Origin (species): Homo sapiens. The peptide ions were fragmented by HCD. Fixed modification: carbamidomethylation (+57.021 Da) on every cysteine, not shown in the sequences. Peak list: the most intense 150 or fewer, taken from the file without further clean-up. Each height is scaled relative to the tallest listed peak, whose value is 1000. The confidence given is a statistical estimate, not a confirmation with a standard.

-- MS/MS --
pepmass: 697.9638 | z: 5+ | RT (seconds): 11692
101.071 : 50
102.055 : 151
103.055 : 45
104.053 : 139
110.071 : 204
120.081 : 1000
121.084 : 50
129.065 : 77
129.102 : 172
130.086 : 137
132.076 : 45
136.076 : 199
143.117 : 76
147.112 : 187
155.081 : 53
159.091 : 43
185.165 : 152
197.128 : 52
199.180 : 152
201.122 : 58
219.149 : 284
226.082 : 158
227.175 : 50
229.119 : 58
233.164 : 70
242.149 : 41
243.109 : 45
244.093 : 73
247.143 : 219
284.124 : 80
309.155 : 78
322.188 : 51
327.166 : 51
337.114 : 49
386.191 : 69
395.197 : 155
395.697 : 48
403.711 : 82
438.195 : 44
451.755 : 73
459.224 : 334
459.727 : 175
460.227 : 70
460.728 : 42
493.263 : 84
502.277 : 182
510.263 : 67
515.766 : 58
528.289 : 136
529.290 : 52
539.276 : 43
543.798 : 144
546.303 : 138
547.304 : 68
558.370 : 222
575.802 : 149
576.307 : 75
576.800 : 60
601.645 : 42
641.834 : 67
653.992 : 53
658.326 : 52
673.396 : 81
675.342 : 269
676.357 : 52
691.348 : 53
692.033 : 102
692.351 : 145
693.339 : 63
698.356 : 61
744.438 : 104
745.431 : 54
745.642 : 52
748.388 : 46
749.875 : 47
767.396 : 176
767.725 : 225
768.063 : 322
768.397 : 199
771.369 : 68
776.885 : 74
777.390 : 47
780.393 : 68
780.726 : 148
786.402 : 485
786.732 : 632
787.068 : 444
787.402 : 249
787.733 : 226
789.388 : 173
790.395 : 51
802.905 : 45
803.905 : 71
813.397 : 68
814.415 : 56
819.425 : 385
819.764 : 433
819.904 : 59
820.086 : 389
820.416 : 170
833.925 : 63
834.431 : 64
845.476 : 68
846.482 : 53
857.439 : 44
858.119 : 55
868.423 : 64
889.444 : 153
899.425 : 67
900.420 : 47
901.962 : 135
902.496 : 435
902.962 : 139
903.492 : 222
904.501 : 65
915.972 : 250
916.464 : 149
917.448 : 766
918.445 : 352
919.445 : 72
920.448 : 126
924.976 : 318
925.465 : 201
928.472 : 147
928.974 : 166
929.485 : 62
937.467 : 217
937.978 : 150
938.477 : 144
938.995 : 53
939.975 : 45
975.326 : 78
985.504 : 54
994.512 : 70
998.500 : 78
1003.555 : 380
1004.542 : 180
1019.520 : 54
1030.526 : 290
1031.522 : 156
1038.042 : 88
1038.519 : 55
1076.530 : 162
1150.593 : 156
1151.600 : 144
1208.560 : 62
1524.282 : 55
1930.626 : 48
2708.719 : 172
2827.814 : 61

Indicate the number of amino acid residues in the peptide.
The peptide is 32 residues long.

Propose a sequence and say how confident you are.
ERLFENQLVGPESIAHIGDVMFTGTADGRVVK
Assignment confidence: firm
Next best: none

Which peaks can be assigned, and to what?
y1 = 147.11, y5 = 558.37, y6 = 673.40, y7 = 744.44, y8 = 845.48, y9 = 902.50, y9^2 = 451.76, y10 = 1003.56, y10^2 = 502.28, y11^2 = 575.80, y14^2 = 748.39, y15^2 = 776.89, y17^2 = 901.96, y17^3 = 601.65, y18^2 = 937.47, y20^3 = 692.03, y22^2 = 1150.59, y22^3 = 767.40, y23^3 = 786.40, y24^3 = 819.43, b4 = 546.30, b5 = 675.34, b6 = 789.39, b6^2 = 395.20, b7 = 917.45, b7^2 = 459.22, b8 = 1030.53, b8^2 = 515.77, y1-H2O = 129.10, y1-NH3 = 130.09, y18-H2O^2 = 928.47, y19-NH3^2 = 985.50, b4-H2O = 528.29, b5-NH3 = 658.33, b6-H2O = 771.37, b6-H2O^2 = 386.19, b7-H2O = 899.43, b15-NH3^2 = 833.93, a1 = 102.06, a7 = 889.44, GP internal = 155.08, SI internal = 201.12, EN-H2O internal = 226.08, QL internal = 242.15, NQ internal = 243.11, EN internal = 244.09, GPE internal = 284.12, IAH internal = 322.19, imm(Q) = 101.07, imm(M) = 104.05, imm(H) = 110.07, imm(F) = 120.08, imm(F)+i = 121.08, b6^2+i = 395.70, b7^2+i = 459.73, b7^2+2i = 460.23, b7^2+3i = 460.73, b4-H2O+i = 529.29, b4+i = 547.30, y11^2+i = 576.31, y22^3+i = 767.73, y22^3+2i = 768.06, y22^3+3i = 768.40, y15^2+i = 777.39, y23^3+i = 786.73, y23^3+2i = 787.07, y23^3+3i = 787.40, b6+i = 790.40, y24^3+i = 819.76, b15-NH3^2+i = 834.43, y8+i = 846.48, y9+i = 903.49, y9+2i = 904.50, b7+i = 918.45, b7+2i = 919.45, y18-H2O^2+i = 928.97, b8+i = 1031.52

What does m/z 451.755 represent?
m/z 451.755 = y9^2; the last 9 residues (GTADGRVVK), charge 2+.